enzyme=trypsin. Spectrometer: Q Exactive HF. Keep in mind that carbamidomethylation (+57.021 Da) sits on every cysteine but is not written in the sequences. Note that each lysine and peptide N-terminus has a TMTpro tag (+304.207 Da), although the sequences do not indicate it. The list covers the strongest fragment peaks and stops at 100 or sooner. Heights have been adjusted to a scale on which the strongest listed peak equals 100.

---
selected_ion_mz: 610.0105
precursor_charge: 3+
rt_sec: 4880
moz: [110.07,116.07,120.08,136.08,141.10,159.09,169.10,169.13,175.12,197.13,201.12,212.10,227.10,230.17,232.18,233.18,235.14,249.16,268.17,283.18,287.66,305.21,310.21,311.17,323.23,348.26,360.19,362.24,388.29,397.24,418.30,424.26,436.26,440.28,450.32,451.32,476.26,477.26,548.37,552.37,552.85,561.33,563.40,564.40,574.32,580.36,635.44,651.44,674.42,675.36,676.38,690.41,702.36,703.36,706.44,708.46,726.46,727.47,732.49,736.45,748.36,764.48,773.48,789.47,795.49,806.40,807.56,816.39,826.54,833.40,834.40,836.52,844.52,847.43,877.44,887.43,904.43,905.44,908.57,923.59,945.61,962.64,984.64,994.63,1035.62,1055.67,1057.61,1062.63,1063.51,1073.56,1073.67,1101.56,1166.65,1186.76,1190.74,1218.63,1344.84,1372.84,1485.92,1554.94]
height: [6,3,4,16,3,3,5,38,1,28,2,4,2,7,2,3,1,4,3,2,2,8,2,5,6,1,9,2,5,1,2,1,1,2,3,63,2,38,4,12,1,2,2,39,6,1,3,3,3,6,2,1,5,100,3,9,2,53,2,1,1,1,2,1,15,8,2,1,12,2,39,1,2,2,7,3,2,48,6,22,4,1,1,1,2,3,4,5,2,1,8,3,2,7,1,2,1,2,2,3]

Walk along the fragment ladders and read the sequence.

The precursor at m/z 610.0105 with charge 3+ has a neutral mass of 1827.010 Da.

y-ion series, C-terminus onward, starting at 19.018 (water plus a proton):
y1 451.32: +432.30 = K(+304.21)
y2 564.40: +113.08 = L/I
y3 727.47: +163.07 = Y
y4 826.54: +99.07 = V
y5 923.59: +97.05 = P
y6 994.63: +71.04 = A
From the end of the y ladder to the whole peptide (MH+): 833.39 = a gap that this step does not resolve

Here is the b series, read from the N-terminus and starting from a proton (1.007):
b1 362.24: +361.23 = G with the terminal +304.21
b2 477.26: +115.02 = D
b3 574.32: +97.06 = P
b4 703.36: +129.04 = E
b5 834.40: +131.04 = M
b6 905.44: +71.04 = A
b8 1101.56: +196.12 = maybe P + V; order not shown
The whole peptide (MH+ - H2O) lies 708.45 above the last b ion, matching a gap that this step does not resolve

For the matched peptide, GDPEMAPVYLK, the calculated mass is 1827.010 Da. The ladders do not distinguish L from I.

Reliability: confident
Explained peaks:
- 136.08: Y immonium
- 141.10: internal AP-CO
- 169.10: internal AP
- 169.13: internal PV-CO
- 197.13: internal PV
- 227.10: internal PE
- 268.17: internal APV
- 305.21: intact tag
- 360.19: internal PVY
- 362.24: b1
- 451.32: y1
- 477.26: b2
- 564.40: y2
- 574.32: b3
- 675.36: a4
- 676.38: y9++
- 703.36: b4
- 727.47: y3
- 806.40: a5
- 816.39: b5-H2O
- 826.54: y4
- 834.40: b5
- 877.44: a6
- 887.43: b6-H2O
- 905.44: b6
- 923.59: y5
- 994.63: y6
- 1073.56: a8
- 1101.56: b8